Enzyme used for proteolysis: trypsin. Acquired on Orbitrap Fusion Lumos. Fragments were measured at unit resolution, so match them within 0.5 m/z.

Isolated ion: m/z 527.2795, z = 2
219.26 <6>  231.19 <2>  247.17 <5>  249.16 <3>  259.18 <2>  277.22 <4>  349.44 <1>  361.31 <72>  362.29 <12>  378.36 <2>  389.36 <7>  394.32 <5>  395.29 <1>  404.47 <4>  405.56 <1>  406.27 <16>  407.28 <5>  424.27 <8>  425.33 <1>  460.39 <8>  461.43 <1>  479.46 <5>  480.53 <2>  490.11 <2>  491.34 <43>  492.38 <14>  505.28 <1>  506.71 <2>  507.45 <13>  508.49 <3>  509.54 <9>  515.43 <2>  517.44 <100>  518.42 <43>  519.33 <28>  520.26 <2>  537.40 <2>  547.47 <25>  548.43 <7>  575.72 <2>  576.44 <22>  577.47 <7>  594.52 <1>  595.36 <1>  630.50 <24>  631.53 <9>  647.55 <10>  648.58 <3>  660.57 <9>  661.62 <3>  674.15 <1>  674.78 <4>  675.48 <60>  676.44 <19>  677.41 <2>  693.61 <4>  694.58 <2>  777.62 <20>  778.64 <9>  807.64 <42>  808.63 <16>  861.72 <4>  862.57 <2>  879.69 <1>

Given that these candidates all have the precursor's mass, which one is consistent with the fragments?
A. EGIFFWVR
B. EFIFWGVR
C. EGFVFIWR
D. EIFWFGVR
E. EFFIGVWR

E, i.e. EFFIGVWR.

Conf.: confident, 99%
Fragment ions: {"361.31": "y2 +WR", "460.39": "y3 +V", "517.44": "y4 +G", "630.50": "y5 +I", "777.62": "y6 +F", "389.36": "y6++", "277.22": "b2 +EF", "424.27": "b3 +F", "537.40": "b4 +I", "693.61": "b6 +GV", "259.18": "b2-H2O", "406.27": "b3-H2O", "576.44": "b5-H2O", "675.48": "b6-H2O", "249.16": "a2", "362.29": "y2 isotope", "425.33": "b3 isotope", "461.43": "y3 isotope", "577.47": "b5-H2O isotope", "631.53": "y5 isotope", "676.44": "b6-H2O isotope", "694.58": "b6 isotope", "778.64": "y6 isotope"}